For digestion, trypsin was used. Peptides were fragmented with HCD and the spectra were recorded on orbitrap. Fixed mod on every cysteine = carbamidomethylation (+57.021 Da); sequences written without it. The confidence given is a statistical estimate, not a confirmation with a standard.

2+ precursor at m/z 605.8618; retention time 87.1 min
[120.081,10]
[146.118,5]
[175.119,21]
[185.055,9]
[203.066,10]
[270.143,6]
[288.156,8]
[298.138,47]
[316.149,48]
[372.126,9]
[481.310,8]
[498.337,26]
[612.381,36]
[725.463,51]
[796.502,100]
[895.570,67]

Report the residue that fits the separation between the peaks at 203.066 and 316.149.
Observed difference: 113.083. Matching residue: leucine or isoleucine (L/I). Residue mass: 113.084.

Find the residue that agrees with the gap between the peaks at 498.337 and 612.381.
Observed 114.044, residue mass 114.043, matched to asparagine (N).

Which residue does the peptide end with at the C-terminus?
The residue is arginine (R).

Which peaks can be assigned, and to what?
ion	m/z
y7	796.502
y8	895.570
y6	725.463
b3	316.149
b3-H2O	298.138
y5	612.381
y4	498.337
y1	175.119
b2	203.066
b2-H2O	185.055
y4-NH3	481.310
a3	288.156

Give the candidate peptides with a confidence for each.
DSIVAINPLIR (high)

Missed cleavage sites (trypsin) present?
The peptide contains none.

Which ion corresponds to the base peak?
The ion y7 gives the peak at m/z 796.502; it corresponds to the last 7 residues (AINPLIR), charge 1+.

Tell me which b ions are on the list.
b2 and b3.

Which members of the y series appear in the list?
y1, y4, y5, y6, y7 and y8.